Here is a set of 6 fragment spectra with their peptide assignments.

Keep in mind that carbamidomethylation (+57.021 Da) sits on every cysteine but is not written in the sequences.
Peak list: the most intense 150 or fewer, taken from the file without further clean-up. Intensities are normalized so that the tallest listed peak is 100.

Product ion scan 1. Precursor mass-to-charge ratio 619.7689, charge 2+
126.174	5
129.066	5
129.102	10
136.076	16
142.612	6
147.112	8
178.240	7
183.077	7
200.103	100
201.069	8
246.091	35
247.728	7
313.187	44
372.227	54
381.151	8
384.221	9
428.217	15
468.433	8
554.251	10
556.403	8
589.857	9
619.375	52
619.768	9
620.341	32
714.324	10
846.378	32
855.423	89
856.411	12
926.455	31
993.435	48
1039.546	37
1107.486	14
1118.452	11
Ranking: {"MNFDQHSTMK": 0.90}
Modified residues: none
Labelled peaks:
129.102  y1-H2O
147.112  y1
246.091  b2
381.151  DQH internal
554.251  y9++
619.768  precursor++
714.324  y6-NH3
846.378  y7
993.435  y8
1107.486  y9

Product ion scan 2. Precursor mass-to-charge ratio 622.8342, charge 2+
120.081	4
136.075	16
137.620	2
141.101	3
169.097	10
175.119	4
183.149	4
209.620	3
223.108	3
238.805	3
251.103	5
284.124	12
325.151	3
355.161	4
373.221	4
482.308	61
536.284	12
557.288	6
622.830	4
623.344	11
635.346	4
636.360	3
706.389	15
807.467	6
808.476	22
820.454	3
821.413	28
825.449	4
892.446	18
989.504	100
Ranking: {"AALPADAVYTPR": 0.99}
Modified residues: none
Labelled peaks:
136.075  immonium Y
141.101  PA-CO internal
169.097  PA internal
175.119  y1
284.124  PAD internal
355.161  PADA internal
373.221  y3
536.284  y4
635.346  y5
706.389  y6
821.413  y7
892.446  y8
989.504  y9

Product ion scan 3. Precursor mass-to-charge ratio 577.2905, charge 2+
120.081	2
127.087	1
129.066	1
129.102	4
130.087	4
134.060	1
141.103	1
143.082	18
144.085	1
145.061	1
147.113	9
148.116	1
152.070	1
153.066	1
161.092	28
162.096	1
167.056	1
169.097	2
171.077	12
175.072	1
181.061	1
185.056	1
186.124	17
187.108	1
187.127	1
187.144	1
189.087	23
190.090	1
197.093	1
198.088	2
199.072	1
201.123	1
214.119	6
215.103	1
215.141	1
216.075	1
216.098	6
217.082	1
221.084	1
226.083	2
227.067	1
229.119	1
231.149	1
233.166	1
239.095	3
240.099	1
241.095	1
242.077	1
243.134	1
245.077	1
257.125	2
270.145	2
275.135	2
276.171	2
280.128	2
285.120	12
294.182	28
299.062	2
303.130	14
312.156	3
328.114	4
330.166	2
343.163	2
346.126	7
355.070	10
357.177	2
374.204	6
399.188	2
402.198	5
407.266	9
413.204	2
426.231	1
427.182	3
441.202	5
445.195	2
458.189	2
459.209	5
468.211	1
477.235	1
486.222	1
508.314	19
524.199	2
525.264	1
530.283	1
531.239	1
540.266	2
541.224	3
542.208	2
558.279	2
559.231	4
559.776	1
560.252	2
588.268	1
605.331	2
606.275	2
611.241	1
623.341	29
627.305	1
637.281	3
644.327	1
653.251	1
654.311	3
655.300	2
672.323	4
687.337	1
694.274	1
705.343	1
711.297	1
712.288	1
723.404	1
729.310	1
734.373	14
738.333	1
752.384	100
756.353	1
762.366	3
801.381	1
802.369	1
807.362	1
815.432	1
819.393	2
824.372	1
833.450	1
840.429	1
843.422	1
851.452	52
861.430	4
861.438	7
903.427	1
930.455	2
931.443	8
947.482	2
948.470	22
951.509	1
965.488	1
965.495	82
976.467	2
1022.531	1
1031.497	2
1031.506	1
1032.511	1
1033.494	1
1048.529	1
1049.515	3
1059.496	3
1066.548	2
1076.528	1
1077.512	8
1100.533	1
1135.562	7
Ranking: {"STNVEDTLFK": 0.99}
Modified residues: none
Labelled peaks:
120.081  immonium F
129.102  y1-H2O
130.087  y1-NH3
147.113  y1
148.116  y1 iso1
161.092  a2
162.096  a2 iso1
171.077  b2-H2O
186.124  NV-CO internal
187.127  NV-CO internal iso1
187.144  TL-CO internal
189.087  b2
190.090  b2 iso1
198.088  TN-H2O internal
199.072  DT-H2O internal
201.123  VE-CO internal
214.119  NV internal
215.141  TL internal
216.098  TN internal
217.082  DT internal
227.067  ED-H2O internal
229.119  VE internal
245.077  ED internal
275.135  a3
276.171  y2-H2O
285.120  b3-H2O
294.182  y2
303.130  b3
312.156  DTL-H2O internal
328.114  EDT-H2O internal
330.166  DTL internal
343.163  NVE internal
346.126  EDT internal
374.204  a4
402.198  b4
407.266  y3
426.231  y7++
445.195  VEDT internal
458.189  NVED internal
459.209  EDTL internal
477.235  DTLF internal
508.314  y4
525.264  y9-NH3++
531.239  b5
605.331  y5-H2O
623.341  y5
729.310  b7-H2O
734.373  y6-H2O
752.384  y6
833.450  y7-H2O
851.452  y7
947.482  y8-H2O
948.470  y8-NH3
965.495  y8
1048.529  y9-H2O
1049.515  y9-NH3
1066.548  y9

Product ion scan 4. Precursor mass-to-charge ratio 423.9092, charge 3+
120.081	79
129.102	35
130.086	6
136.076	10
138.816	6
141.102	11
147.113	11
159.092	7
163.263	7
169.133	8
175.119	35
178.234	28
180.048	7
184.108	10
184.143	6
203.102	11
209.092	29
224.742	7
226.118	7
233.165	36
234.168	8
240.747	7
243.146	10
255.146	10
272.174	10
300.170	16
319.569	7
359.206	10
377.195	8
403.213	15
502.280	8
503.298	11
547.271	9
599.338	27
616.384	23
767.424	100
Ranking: {"FINKPAPVMPR": 0.99}
Modified residues: none
Labelled peaks:
120.081  immonium F
175.119  y1
233.165  a2
234.168  a2 iso1
243.146  b2-H2O
255.146  y2-NH3
272.174  y2
300.170  y5++
403.213  y3
502.280  y4
503.298  b4
599.338  y5
767.424  y7

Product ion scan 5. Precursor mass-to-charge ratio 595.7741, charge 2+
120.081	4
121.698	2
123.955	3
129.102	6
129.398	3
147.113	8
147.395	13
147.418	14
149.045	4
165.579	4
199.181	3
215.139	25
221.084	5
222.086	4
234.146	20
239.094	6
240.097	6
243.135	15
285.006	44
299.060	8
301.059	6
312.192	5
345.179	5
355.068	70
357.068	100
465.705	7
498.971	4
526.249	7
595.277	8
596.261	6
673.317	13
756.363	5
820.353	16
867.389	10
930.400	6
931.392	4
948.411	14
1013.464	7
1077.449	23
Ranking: {"IEQM(+15.99)FYESK": 0.99}
Modified residues: oxidation on M4
Labelled peaks:
120.081  immonium F
129.102  y1-H2O
147.113  y1
215.139  a2
234.146  y2
243.135  b2
345.179  y3-H2O
465.705  y7-H2O++
526.249  y4
673.317  y5
820.353  y6
930.400  y7-H2O
931.392  y7-NH3
948.411  y7
1077.449  y8

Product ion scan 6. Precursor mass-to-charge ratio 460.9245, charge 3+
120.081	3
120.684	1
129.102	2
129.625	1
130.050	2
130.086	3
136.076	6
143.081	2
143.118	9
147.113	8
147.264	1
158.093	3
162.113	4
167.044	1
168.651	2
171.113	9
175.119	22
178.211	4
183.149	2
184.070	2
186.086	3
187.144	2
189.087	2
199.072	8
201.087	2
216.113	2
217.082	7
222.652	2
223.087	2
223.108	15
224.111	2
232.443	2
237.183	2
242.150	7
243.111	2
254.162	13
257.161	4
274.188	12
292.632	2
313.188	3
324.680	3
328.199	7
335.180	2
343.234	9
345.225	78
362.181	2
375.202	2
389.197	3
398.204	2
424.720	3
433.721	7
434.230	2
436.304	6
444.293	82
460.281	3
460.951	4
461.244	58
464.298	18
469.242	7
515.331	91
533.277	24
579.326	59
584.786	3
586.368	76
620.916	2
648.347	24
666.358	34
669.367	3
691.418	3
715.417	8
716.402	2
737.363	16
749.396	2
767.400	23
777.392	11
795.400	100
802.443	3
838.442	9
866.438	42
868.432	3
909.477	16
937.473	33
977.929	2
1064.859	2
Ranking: {"RPPIDSEAAVAVR": 0.99}
Modified residues: none
Labelled peaks:
143.081  AA internal
143.118  AV-CO internal
158.093  y1-NH3
171.113  AV internal
175.119  y1
189.087  SE-CO internal
199.072  SE-H2O internal
201.087  EA internal
217.082  SE internal
222.652  y4++
242.150  AAV internal
254.162  b2
257.161  y2-NH3
274.188  y2
313.188  AAVA internal
324.680  b6-H2O++
328.199  y3-NH3
345.225  y3
389.197  b7-H2O++
398.204  b7++
424.720  b8-H2O++
433.721  b8++
436.304  a4
444.293  y4
464.298  b4
469.242  b9++
515.331  y5
579.326  b5
586.368  y6
648.347  b6-H2O
666.358  b6
715.417  y7
767.400  a7
777.392  b7-H2O
795.400  b7
802.443  y8
838.442  a8
866.438  b8
909.477  a9
937.473  b9

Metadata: The study covers Spodoptera frugiperda and Trichoplusia ni. The sample was digested using trypsin. Processing: isotope clusters collapsed and converted to charge 1; other peaks left as measured.